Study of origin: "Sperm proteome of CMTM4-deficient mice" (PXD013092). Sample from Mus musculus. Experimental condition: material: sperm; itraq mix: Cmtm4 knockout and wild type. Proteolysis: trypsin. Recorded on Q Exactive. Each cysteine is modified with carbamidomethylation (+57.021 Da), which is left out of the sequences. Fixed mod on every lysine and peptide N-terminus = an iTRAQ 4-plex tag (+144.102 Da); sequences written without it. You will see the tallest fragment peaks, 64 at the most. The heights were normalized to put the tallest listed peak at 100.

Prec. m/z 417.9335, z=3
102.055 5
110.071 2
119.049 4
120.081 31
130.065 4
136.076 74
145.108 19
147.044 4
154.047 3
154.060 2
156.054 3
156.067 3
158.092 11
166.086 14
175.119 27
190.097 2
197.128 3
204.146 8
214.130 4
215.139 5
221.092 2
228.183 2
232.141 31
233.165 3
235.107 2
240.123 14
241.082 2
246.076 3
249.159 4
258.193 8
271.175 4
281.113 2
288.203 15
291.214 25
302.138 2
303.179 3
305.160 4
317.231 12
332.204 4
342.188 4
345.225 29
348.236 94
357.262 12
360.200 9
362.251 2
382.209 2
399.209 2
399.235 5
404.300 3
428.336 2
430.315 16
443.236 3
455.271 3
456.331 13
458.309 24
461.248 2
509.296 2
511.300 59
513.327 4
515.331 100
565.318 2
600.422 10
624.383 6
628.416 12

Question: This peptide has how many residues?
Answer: 9 residues in total.

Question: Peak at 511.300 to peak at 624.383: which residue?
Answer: gap=113.083; residue=leucine or isoleucine (L/I); residue mass=113.084

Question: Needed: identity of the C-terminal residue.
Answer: Lysine, K.

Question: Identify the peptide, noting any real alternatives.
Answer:
* SLLGILYGK	0.99

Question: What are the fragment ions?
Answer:
- 291.214: y1
- 348.236: y2
- 511.300: y3
- 624.383: y4
- 232.141: b1
- 345.225: b2
- 458.309: b3
- 515.331: b4
- 628.416: b5
- 204.146: a1
- 317.231: a2
- 430.315: a3
- 600.422: a5
- 221.092: internal YG
- 136.076: immonium Y
- 145.108: cleaved tag

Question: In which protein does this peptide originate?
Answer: 1-acyl-sn-glycerol-3-phosphate acyltransferase gamma (Agpat3, Q9D517), residues 239 to 247.